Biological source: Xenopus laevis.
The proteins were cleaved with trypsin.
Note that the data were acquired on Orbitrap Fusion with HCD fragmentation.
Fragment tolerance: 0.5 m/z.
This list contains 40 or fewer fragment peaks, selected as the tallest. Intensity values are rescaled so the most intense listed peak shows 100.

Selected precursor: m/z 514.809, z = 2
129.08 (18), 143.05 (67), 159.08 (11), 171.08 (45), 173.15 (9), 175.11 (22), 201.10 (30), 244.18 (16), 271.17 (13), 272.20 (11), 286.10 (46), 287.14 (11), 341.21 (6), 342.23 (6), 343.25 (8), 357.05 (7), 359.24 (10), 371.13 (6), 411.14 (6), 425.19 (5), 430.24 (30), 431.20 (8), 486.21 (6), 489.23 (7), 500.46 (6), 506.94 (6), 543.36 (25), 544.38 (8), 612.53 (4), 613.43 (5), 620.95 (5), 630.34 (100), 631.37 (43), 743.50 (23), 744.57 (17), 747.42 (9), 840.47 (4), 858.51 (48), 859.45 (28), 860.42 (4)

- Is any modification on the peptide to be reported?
  Nope.

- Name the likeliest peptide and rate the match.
  GLDISLAALR
Confidence in the match: high

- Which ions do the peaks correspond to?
  y1 (175.11); y3 (359.24); y4 (430.24); y5 (543.36); y6 (630.34); y7 (743.50); y8 (858.51); b2 (171.08); b3 (286.10); b5 (486.21); y2-NH3 (271.17); y3-H2O (341.21); y3-NH3 (342.23); y6-H2O (612.53); y6-NH3 (613.43); y8-H2O (840.47); a2 (143.05); a4 (371.13); y4 M+1 (431.20); y5 M+1 (544.38); y6 M+1 (631.37); y8 M+1 (859.45)